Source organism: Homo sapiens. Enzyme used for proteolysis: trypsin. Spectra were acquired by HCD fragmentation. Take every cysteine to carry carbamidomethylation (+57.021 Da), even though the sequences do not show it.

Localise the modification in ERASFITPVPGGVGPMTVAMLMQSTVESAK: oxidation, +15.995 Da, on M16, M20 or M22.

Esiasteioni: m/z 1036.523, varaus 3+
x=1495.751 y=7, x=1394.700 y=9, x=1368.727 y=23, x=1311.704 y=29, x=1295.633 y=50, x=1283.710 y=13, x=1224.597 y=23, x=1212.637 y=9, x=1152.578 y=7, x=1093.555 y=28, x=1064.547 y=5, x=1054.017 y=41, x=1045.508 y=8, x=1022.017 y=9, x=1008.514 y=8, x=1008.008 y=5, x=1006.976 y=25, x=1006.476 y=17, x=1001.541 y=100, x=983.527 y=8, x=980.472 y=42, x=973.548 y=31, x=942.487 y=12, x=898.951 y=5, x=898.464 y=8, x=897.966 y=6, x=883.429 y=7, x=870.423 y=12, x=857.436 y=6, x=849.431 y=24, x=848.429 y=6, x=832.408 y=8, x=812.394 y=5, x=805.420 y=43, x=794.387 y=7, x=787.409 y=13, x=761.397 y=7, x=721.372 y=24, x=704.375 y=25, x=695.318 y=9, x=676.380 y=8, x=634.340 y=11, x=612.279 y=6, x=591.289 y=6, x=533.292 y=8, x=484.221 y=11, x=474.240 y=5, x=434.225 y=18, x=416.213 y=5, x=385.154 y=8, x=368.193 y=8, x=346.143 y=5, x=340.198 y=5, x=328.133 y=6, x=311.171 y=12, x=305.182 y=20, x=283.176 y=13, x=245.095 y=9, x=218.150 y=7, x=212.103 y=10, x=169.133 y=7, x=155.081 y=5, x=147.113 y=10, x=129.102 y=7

Localization to M16 is in line with b19(2+) at 942.487, y11 at 1224.597 and y12 at 1295.633; localization to M20 is not. Agreement with y9 at 980.472, y10 at 1093.555 and y12 at 1295.633 is found for M16 but not for M22. It is on M16, making the peptide ERASFITPVPGGVGPM(+15.99)TVAMLMQSTVESAK.

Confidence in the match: 99%
Peak identities:
m/z 1001.541: b9
m/z 1295.633: y12
m/z 805.420: b7
m/z 980.472: y9
m/z 1054.017: y21(2+)
m/z 973.548: a9
m/z 1311.704: b13
m/z 1093.555: y10
m/z 704.375: b6
m/z 721.372: y7
m/z 849.431: y8
m/z 1224.597: y11
m/z 1368.727: b14
m/z 305.182: y3
m/z 434.225: y4
m/z 1283.710: a13
m/z 787.409: b7-H2O
m/z 311.171: internal-VPGG
m/z 942.487: b19(2+)
m/z 870.423: y16(2+)
m/z 634.340: y6
m/z 147.113: y1
m/z 212.103: internal-PGG
m/z 1212.637: b12
m/z 245.095: internal-PM(+15.99)
m/z 1022.017: y21-CH4SO(2+)
m/z 1394.700: y13
m/z 533.292: y5
m/z 368.193: internal-PGGVG
m/z 676.380: a6
m/z 983.527: b9-H2O
m/z 1045.508: y21-NH3(2+)
m/z 1008.514: b20(2+) iso1
m/z 898.464: b18-NH3(2+)
m/z 832.408: y8-NH3
m/z 129.102: y1-H2O
m/z 1495.751: y14
m/z 218.150: y2
m/z 857.436: b17(2+)
m/z 591.289: b5
m/z 328.133: internal-PM(+15.99)T-H2O
m/z 848.429: b17-H2O(2+)
m/z 897.966: b18-H2O(2+)
m/z 155.081: internal-PG
m/z 1008.008: b20(2+)
m/z 416.213: y4-H2O
m/z 1064.547: b21(2+)
m/z 346.143: internal-PM(+15.99)T